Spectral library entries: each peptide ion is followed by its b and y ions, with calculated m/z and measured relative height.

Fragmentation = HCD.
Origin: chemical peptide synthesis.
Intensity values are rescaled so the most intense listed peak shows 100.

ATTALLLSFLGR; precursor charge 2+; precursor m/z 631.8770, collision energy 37
173.092 25 <b2>
175.119 14 <y1>
232.140 13 <y2>
274.140 11 <b3>
345.177 12 <b4>
345.224 10 <y3>
458.261 7 <b5>
492.293 19 <y4>
579.325 75 <y5>
692.409 100 <y6>
805.493 90 <y7>
918.577 55 <y8>
989.614 27 <y9>
1090.662 19 <y10>

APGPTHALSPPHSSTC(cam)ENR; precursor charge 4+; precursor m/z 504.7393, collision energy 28
169.097 10 <b2>
175.119 1 <y1>
226.119 3 <b3>
281.143 12 <b6 2+>
289.162 8 <y2>
316.661 1 <b7 2+>
373.203 3 <b8 2+>
416.719 2 <b9 2+>
417.547 3 <b13 3+>
427.177 1 <y7 2+>
495.707 6 <y8 2+>
531.579 8 <y14 3+>
544.233 7 <y9 2+>
561.278 5 <b6>
565.262 3 <y15 3+>
578.235 4 <y4>
592.759 45 <y10 2+>
597.613 18 <y16 3+>
616.620 100 <y17 3+>
632.315 1 <b7>
636.275 23 <y11 2+>
648.971 60 <y18 3+>
679.283 8 <y5>
692.817 10 <y12 2+>
728.336 15 <y13 2+>
766.315 9 <y6>
796.865 4 <y14 2+>
853.347 19 <y7>
990.406 4 <y8>
1087.458 3 <y9>

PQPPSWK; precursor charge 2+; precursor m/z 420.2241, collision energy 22
147.113 2 <y1>
226.119 43 <b2>
307.668 2 <y5 2+>
420.224 100 <y3>
517.277 2 <y4>
614.330 70 <y5>
742.388 1 <y6>

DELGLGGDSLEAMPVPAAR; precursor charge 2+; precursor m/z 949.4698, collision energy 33
175.119 14 <y1>
245.077 35 <b2>
246.156 4 <y2>
317.193 2 <y3>
358.161 14 <b3>
414.246 76 <y4>
415.182 39 <b4>
528.266 6 <b5>
585.288 1 <b6>
610.367 100 <y6>
741.408 40 <y7>
812.445 42 <y8>
941.487 45 <y9>
1054.571 15 <y10>
1086.495 2 <b11>
1141.603 33 <y11>
1157.532 2 <b12>
1256.630 12 <y12>
1313.652 21 <y13>
1370.673 72 <y14>
1483.757 5 <y15>
1540.779 12 <y16>

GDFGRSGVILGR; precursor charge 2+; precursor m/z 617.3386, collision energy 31
175.119 6 <y1>
531.314 100 <y10 2+>
701.430 6 <y7>
889.453 3 <b9>

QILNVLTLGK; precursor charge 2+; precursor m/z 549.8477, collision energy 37
147.113 28 <y1>
204.134 100 <y2>
242.150 25 <b2>
317.218 62 <y3>
355.234 4 <b3>
418.266 84 <y4>
469.277 1 <b4>
531.350 61 <y5>
568.345 1 <b5>
630.419 35 <y6>
744.461 55 <y7>
857.545 58 <y8>
952.583 1 <b9>
970.630 3 <y9>

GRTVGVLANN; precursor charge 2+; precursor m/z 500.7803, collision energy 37
133.061 65 <y1>
214.130 6 <b2>
247.104 33 <y2>
285.672 2 <b6 2+>
315.178 5 <b3>
318.141 6 <y3>
342.214 3 <b7 2+>
414.246 5 <b4>
431.225 1 <y4>
471.267 24 <b5>
472.270 4 <y9 2+>
570.336 100 <b6>
683.420 65 <b7>
754.457 33 <b8>
868.500 17 <b9>

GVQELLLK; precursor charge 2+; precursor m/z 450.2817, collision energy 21
147.113 11 <y1>
157.097 44 <b2>
260.197 13 <y2>
285.156 10 <b3>
372.237 53 <y6 2+>
373.281 8 <y3>
414.198 3 <b4>
421.771 4 <y7 2+>
486.365 7 <y4>
527.282 3 <b5>
615.408 31 <y5>
640.366 4 <b6>
743.466 100 <y6>
753.451 3 <b7>

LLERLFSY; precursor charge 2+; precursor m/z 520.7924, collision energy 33
182.081 43 <y1>
227.175 16 <b2>
269.113 30 <y2>
416.182 2 <y3>
512.319 14 <b4>
529.266 1 <y4>
625.403 13 <b5>
685.367 13 <y5>
772.472 34 <b6>
814.409 100 <y6>
859.504 23 <b7>
927.493 56 <y7>

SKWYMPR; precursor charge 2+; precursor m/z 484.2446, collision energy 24
175.119 2 <y1>
216.134 39 <b2>
272.172 5 <y2>
376.681 2 <y5 2+>
402.214 14 <b3>
403.212 10 <y3>
440.729 9 <y6 2+>
565.277 3 <b4>
566.276 38 <y4>
696.317 2 <b5>
752.355 100 <y5>

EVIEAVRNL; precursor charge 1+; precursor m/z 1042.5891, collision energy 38
132.102 4 <y1>
229.118 100 <b2>
246.145 5 <y2>
342.202 36 <b3>
402.246 11 <y3>
471.245 33 <b4>
501.314 6 <y4>
542.282 33 <b5>
572.352 36 <y5>
641.350 6 <b6>
701.394 6 <y6>
797.452 26 <b7>
814.478 9 <y7>
911.495 17 <b8>
913.547 11 <y8>

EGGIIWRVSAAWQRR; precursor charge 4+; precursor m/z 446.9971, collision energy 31
175.119 5 <y1>
377.216 6 <y9 3+>
437.736 3 <y7 2+>
439.243 61 <y10 3+>
476.937 100 <y11 3+>
487.270 4 <y8 2+>
514.632 5 <y12 3+>
533.639 14 <y13 3+>
552.646 14 <y14 3+>

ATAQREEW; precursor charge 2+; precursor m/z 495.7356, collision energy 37
173.092 24 <b2>
205.097 17 <y1>
528.289 4 <b5>
619.283 19 <y4>
657.331 5 <b6>
747.342 39 <y5>
786.374 14 <b7>
818.379 100 <y6>
919.427 18 <y7>

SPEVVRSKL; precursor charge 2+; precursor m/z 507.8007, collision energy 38
132.102 5 <y1>
185.092 33 <b2>
260.197 4 <y2>
314.135 28 <b3>
347.229 4 <y3>
413.203 5 <b4>
415.758 2 <y7 2+>
442.253 2 <b8 2+>
464.285 35 <y8 2+>
503.330 12 <y4>
602.398 47 <y5>
668.373 4 <b6>
701.467 72 <y6>
755.405 2 <b7>
830.509 100 <y7>
883.500 5 <b8>
927.562 8 <y8>